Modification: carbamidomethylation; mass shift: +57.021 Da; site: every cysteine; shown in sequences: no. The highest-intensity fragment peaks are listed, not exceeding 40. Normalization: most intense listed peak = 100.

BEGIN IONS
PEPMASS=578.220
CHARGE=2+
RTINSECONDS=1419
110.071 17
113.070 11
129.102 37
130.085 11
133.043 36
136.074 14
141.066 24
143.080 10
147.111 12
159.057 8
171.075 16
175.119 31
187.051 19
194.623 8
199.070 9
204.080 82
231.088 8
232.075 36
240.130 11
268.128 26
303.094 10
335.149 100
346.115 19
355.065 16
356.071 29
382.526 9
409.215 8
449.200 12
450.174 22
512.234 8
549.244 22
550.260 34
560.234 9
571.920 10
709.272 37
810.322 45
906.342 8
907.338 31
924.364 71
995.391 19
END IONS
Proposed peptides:
#1 CANTCVDCR (0.99)
Chemical formula: C41H70N16O17S3
Backbone bonds with an ion: 8 of 8
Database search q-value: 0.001
Source protein: Four and a half LIM domains protein 1 (Fhl1, P97447)
Protein positions: 36-44
Cleavage: one end was not made by the enzyme
Residues whose order the peaks leave open: none
Labelled peaks:
- 133.043: a1
- 175.119: y1
- 204.080: a2
- 232.075: b2
- 335.149: y2
- 346.115: b3
- 450.174: y3
- 549.244: y4
- 709.272: y5
- 810.322: y6
- 906.342: y7-H2O
- 907.338: y7-NH3
- 924.364: y7
- 995.391: y8

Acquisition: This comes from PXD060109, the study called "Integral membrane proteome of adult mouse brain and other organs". Sample: Mus musculus. Sample conditions: genotype: wild type; material: bladder; extract: integral membrane fraction (carbonate-extracted); time: adult. The protein sample was treated with trypsin for digestion.